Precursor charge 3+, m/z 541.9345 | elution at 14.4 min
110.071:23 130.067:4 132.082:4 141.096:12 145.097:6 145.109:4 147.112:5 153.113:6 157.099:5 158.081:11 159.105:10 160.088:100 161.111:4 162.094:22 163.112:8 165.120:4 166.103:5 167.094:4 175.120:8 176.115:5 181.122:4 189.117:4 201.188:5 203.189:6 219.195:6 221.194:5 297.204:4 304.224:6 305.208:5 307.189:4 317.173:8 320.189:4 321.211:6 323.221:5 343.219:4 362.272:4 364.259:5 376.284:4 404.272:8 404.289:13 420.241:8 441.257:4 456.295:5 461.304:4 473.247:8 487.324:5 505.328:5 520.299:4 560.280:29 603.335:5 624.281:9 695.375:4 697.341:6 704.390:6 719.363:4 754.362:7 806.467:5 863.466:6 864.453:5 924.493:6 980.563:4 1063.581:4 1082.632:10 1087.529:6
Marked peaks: imm(H) = 110.071, y1 = 175.120, a1 = 376.284, b1 = 404.289, y5-CH4SO = 473.247, b2-H2O = 487.324, b2 = 505.328, y6-CH4SO = 560.280, y6 = 624.281, y7-CH4SO = 697.341, y8-CH4SO = 754.362, b5 = 863.466, b7 = 1087.529
First choice: (itraq8)-VTWDGHSGSM(ox)AR
ID confidence: 0.90
Close rivals: -
Modified residues: an iTRAQ 8-plex tag on the N-terminus and oxidation on M10; Calculated monoisotopic mass: 1622.7778 Da; Share of listed intensity explained: 25%; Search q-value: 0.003; Protein: Splicing factor 3A subunit 1 (Sf3a1, Q8K4Z5)

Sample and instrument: Biological source: Mus musculus. The sample: material: cultured fibroblast cells; time: 24 h treatment; medium: DMEM with 10% fetal bovine serum; mixed in run: normal NIH-3T3 and Ras-transformed NIH-3T3 cells treated with vehicle (DMSO), geldanamycin, PU-H71 or pochoxime A. Digestion protease: trypsin. MS used: TripleTOF 5600.